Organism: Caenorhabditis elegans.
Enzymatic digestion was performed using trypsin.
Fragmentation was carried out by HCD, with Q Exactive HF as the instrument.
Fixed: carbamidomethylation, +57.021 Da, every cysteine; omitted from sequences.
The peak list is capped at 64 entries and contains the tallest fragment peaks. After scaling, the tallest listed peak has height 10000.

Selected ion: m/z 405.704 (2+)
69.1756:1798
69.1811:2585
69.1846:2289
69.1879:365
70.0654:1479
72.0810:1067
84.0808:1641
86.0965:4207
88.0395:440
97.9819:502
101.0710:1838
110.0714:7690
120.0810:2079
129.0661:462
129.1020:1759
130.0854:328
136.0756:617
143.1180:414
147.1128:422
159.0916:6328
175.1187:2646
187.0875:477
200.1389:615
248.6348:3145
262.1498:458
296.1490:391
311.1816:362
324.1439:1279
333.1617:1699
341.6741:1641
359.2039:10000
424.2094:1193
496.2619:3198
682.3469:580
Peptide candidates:
* GAWHPSR (confidence 0.98)
Chemical formula: C36H51N13O9; Matched intensity: 65%; Bonds covered: 5 of 6; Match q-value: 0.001; Protein: Large ribosomal subunit protein uL3 (rpl-3, P50880); Protein positions: 255-261; Protein's organism: Caenorhabditis elegans; Residues the ladder does not order: G1-A2
Labelled peaks: P immonium = 70.0654; a2 = 101.0710; H immonium = 110.0714; b2 = 129.0661; W immonium = 159.0916; y1 = 175.1187; y4^2 = 248.6348; y2 = 262.1498; internal-WH-CO = 296.1490; internal-WH = 324.1439; y5-NH3^2 = 333.1617; y5^2 = 341.6741; y3 = 359.2039; y4 = 496.2619; y5 = 682.3469